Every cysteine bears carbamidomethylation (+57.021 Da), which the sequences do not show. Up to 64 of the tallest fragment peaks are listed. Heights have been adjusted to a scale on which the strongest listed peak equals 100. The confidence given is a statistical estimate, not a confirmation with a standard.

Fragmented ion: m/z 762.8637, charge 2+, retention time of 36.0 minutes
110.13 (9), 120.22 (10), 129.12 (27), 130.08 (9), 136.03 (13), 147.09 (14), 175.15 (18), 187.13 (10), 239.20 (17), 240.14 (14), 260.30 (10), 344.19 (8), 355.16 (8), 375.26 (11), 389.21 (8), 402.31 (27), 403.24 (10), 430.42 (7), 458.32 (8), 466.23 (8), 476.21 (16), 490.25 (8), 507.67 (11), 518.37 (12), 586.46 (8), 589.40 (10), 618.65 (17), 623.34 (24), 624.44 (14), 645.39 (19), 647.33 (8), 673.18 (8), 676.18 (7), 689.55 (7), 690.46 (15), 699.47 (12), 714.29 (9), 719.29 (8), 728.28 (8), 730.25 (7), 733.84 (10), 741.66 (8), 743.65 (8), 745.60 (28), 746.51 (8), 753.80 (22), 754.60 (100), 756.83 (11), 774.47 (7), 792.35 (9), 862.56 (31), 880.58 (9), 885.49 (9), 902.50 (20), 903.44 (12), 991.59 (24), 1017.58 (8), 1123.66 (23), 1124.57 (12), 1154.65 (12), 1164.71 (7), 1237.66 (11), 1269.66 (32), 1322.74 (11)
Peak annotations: 175.15 y1 +R, 402.31 y3 +NL, 645.39 y6 +GAD, 774.47 y7 +E, 902.50 y8 +Q, 1017.58 y9 +D, 1164.71 y10 +F, 689.55 y12(2+) +GR, 623.34 b5, 880.58 b7 +QE, 1123.66 b10 +GAD, 1237.66 b11 +N, 885.49 y8-NH3, 187.13 b2-H2O, 344.19 b3-NH3, 490.25 b4-H2O, 862.56 b7-H2O, 753.80 prec-H2O(2+), 403.24 y3+i, 903.44 y8+i, 1124.57 b10+i
Peptide: FGRFDQEGADNLR (confidence 99%)
Mods: none | Formula: C65H97N21O22 | Mass error: +0.7 ppm | Share of listed intensity explained: 33% | Bonds covered: 9 of 12 | Protein match: Rhoptry neck protein RON3 (RON3, S8EX30) | Protein positions: 779-791 | Protein's organism: Toxoplasma gondii

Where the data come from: organism=Toxoplasma gondii. Cryo-EM structures of the Toxoplasma gondii conoid complexes were determined and conoid proteins identified. Proteomics of isolated conoid preparations (gel-separated, pooled sections) supported protein identification; a single run is deposited. Digest: trypsin. Instrument for these spectra: Orbitrap Eclipse. Fragment m/z values are accurate only to about 0.5.